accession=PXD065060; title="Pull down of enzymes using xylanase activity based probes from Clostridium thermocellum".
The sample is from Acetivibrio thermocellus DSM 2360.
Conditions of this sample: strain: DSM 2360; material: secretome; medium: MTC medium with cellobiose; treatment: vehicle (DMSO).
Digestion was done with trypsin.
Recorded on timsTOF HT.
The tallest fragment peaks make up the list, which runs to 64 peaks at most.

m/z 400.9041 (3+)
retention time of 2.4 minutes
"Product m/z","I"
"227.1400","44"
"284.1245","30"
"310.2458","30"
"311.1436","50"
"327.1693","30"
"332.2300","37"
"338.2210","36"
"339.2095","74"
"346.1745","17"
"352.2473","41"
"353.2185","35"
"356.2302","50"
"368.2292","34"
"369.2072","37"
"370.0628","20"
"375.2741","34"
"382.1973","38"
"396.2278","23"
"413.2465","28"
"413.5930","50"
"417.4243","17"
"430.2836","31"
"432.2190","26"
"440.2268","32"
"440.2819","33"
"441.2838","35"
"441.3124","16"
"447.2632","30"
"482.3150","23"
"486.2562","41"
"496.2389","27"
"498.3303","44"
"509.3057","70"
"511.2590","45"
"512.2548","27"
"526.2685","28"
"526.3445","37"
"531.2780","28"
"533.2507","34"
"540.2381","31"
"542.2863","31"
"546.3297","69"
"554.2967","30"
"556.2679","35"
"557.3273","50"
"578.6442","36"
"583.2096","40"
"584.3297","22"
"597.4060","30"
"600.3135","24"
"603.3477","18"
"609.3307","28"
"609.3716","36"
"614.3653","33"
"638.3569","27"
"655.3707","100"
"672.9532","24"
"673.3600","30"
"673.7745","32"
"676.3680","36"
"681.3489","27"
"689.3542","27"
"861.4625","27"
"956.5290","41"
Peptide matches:
1) KLNGIEVDGKK: probable
Molecular formula: C52H93N15O17; Explained intensity: 24%; Bond coverage: 6 of 10; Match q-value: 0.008; Organism: Acetivibrio thermocellus
Interpreted peaks:
ion	m/z
y3	332.23
b3-H2O	338.22
b3	356.23
b7-NH3++	369.21
b4-NH3	396.23
b4	413.25
y4	447.26
b5-NH3	509.31
b5	526.34
y5	546.33
b6-NH3	638.36
b6	655.37